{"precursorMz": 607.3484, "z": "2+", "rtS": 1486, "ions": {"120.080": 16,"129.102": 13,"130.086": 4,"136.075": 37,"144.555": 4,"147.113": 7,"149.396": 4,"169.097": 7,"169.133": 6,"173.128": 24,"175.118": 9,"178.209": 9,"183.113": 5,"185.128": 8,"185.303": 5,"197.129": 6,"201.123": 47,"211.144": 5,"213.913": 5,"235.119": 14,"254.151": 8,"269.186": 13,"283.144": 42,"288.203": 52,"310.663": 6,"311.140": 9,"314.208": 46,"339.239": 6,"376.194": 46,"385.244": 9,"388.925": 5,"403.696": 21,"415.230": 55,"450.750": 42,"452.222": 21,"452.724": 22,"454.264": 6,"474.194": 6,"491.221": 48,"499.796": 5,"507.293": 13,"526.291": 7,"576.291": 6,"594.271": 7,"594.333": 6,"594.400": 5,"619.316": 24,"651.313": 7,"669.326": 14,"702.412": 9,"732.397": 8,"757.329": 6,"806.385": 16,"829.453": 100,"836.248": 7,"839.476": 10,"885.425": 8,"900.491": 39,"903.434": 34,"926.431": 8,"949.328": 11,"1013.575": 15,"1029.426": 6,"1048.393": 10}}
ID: SLIAPIKN[Deamidated]SGGR (confident)
PTMs: deamidation on N8
Precursor error: -0.3 ppm
From protein: Large ribosomal subunit protein uL2 (rplB, A5FMZ7)
Taxon: Flavobacterium johnsoniae
Observed mass: 1212.682 Da
Residues the ladder does not order: S1-L2, S9-G11
Assignments: internal AP 169.097, a2 173.128, y1 175.118, b2-H2O 183.113, internal IA 185.128, b2 201.123, internal PI 211.144, b3 314.208, internal PIK 339.239, y4 376.194, b4 385.244, y8^2 415.230, y9^2 450.750, b9-H2O^2 454.264, y5-NH3 474.194, y5 491.221, y10^2 507.293, y6 619.316, y7 732.397, y8 829.453, y9 900.491, y10 1013.575

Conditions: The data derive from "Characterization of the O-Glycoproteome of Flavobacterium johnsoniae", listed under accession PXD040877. Species: Flavobacterium johnsoniae UW101. Experimental condition: strain: UW101; extract: SDS-PAGE gel bands, trypsin digest. enzyme=trypsin. Spectrometer: Orbitrap Fusion Lumos.